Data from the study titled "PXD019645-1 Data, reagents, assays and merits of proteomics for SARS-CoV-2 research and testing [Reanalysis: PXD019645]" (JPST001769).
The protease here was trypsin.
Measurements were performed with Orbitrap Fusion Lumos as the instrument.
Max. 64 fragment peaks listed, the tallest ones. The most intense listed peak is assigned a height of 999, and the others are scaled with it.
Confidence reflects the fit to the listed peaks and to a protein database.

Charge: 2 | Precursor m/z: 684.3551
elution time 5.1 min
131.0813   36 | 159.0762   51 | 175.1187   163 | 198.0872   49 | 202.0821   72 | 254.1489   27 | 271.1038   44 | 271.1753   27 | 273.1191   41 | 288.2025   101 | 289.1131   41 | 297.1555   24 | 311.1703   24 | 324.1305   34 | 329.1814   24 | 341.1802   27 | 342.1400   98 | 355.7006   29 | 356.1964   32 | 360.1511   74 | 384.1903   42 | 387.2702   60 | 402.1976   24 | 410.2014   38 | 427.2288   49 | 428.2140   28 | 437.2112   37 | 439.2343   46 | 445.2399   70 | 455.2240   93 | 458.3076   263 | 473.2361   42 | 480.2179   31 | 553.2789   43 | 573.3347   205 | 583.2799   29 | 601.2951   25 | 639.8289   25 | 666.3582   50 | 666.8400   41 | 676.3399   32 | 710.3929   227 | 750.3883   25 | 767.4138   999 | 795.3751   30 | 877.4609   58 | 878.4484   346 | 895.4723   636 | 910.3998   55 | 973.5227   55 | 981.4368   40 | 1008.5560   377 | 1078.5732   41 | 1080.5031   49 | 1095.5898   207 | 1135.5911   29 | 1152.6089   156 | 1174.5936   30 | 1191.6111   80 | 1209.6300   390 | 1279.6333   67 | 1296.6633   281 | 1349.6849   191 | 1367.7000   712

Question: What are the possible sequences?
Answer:
1. ASGGSLQGHDAVLR [firm]

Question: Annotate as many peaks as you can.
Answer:
767.4138,y7
1367.7000,prec
895.4723,y8
1209.6300,y12
1008.5560,y9
878.4484,y8-NH3
1296.6633,y13
458.3076,y4
710.3929,y6
1095.5898,y10
573.3347,y5
175.1187,y1
1152.6089,y11
288.2025,y2
342.1400,b5-H2O
455.2240,b6-H2O
1191.6111,y12-H2O
360.1511,b5
202.0821,int. SGG
445.2399,a6
1279.6333,y13-NH3
387.2702,y3
877.4609,y8-H2O
910.3998,b10
159.0762,b2
198.0872,b3-H2O
1080.5031,b12
439.2343,y8-H2O++
473.2361,b6
273.1191,b4
289.1131,int. SGGS
981.4368,b11
131.0813,a2
324.1305,int. HDA
795.3751,b9
1135.5911,y11-NH3
583.2799,b7-H2O
271.1753,y2-NH3
601.2951,b7
639.8289,y13-H2O++
750.3883,y7-NH3
311.1703,int. SLQ-H2O
329.1814,int. SLQ

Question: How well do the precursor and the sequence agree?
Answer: The calculated m/z is 684.3549, so the error is +0.2 ppm.

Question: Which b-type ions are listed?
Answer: b2, b4, b5, b6, b7, b9, b10, b11 and b12.